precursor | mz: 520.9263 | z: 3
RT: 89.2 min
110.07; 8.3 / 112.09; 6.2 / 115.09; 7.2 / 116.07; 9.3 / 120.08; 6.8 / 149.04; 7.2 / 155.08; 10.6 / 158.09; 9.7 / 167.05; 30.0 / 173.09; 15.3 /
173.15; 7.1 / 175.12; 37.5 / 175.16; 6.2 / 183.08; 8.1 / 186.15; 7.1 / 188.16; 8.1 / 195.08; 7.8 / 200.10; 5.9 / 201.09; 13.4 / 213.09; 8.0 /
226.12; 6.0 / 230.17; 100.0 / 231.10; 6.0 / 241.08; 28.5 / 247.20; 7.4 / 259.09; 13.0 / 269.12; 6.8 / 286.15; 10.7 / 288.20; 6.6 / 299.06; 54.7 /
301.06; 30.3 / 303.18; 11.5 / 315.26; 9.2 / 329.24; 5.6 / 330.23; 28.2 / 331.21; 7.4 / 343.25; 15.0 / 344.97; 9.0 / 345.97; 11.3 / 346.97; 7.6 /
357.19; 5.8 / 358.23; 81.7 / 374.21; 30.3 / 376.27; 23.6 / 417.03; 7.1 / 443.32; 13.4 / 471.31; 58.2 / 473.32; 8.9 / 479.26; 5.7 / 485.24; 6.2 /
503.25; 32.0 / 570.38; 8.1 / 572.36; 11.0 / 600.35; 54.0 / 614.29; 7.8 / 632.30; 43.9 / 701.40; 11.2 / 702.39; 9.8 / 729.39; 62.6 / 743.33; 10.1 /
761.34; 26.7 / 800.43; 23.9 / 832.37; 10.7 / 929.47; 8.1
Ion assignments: y1 +R = 175.12, y2 +Q = 303.18, y3 +A = 374.21, y4 +E = 503.25, y5 +E = 632.30, y6 +E = 761.34, y7 +A = 832.37, b1 +[+229.1629]-Q = 358.23, b2 +L = 471.31, b3 +E = 600.35, b4 +E = 729.39, b5 +A = 800.43, b6 +E = 929.47, y1-17 = 158.09, y2-17 = 286.15, y3-17 = 357.19, y4-18 = 485.24, y5-18 = 614.29, y6-18 = 743.33, a1 = 330.23, a2 = 443.32, a3 = 572.36, a4 = 701.40, int. EA-28 = 173.09, int. EA-18 = 183.08, int. AQ = 200.10, int. EA = 201.09, int. EE-28 = 231.10, int. EE-18 = 241.08, int. EE = 259.09, imm. R-17 = 112.09, intact tag = 230.17
Shortlist: {"[+229.1629]-QLEEAEEEAQR": "99%"}
Mods: a TMT 6/10/11-plex tag on the N-terminus
Calculated monoisotopic mass: 1559.7630 Da
Precursor mass error: -3.8 ppm
Share of listed intensity explained: 69%
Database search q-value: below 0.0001
Measured neutral mass: 1559.757 Da
Residues the ladder does not order: none

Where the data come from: The study covers Mus musculus and Rattus norvegicus. Proteins were proteolysed with trypsin. Instrument: Q Exactive HF.